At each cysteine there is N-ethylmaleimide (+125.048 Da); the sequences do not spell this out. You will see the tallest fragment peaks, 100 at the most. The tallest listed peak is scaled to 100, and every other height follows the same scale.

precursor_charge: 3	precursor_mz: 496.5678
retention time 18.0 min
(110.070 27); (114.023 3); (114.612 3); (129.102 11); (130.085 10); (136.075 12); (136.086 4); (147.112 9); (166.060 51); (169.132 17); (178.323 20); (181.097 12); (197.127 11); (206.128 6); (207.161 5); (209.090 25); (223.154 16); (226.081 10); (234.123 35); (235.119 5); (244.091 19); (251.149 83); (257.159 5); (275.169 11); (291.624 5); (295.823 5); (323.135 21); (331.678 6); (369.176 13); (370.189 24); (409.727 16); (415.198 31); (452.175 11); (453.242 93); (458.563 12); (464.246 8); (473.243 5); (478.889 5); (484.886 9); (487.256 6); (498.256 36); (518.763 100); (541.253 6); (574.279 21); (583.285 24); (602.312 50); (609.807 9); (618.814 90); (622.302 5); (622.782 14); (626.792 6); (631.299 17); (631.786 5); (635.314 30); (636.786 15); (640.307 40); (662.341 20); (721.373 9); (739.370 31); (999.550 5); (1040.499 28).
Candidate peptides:
1. (pyro)-EPNEMSRPTTSTR (confidence 70%)
2. something else (confidence 30%)
Neutral mass: 1486.682 Da
Peaks accounted for: a2 = 181.097 | b2 = 209.090 | b3 = 323.135 | y6++ = 331.678 | y7++ = 409.727 | b4 = 452.175 | y8++ = 453.242 | y4 = 464.246 | y9++ = 518.763 | y10-H2O++ = 574.279 | y10++ = 583.285 | y11-H2O++ = 631.299 | y11++ = 640.307 | y6 = 662.341

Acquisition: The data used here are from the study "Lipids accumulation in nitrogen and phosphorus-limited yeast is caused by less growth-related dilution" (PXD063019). Species listed for the study: Yarrowia lipolytica and Rhodotorula toruloides. The sample: strain: IFO0880; material: cells; method: label-free data-dependent acquisition, Orbitrap Fusion Lumos. Enzyme: trypsin. Ion dissociation was performed by HCD.